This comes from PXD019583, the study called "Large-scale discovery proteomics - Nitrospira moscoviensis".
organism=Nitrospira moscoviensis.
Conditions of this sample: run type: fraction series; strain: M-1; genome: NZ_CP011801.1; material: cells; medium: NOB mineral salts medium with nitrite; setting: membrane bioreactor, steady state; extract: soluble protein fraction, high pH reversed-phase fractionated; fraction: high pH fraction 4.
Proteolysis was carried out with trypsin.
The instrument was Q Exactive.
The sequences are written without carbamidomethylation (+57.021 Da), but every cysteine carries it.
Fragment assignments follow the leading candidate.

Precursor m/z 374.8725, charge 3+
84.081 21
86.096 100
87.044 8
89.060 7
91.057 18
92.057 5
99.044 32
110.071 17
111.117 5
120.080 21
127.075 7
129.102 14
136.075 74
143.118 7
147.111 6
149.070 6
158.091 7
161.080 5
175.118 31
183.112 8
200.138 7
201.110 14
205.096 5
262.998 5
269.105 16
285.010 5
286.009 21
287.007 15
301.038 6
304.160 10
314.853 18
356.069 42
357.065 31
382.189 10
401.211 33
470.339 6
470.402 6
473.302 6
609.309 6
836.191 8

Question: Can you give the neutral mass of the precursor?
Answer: Computed: 1121.596 Da. Method: (m/z − 1.00728) × 3.

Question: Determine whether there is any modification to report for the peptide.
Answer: No, none to report.

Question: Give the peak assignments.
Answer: 175.12 y1+, 304.16 y2+, 401.21 y3+, 201.11 y3++, 269.11 b2+, 382.19 b3+, 609.31 b6+, 158.09 y1-NH3+, 86.10 immonium L/I, 110.07 immonium H

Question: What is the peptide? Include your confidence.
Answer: MHIVAGLPER (0.99)

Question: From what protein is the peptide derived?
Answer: Putative N-carbamoyl-D-amino acid hydrolase (NITMOv2_3595, A0A0K2GHA1), residues 77 to 86.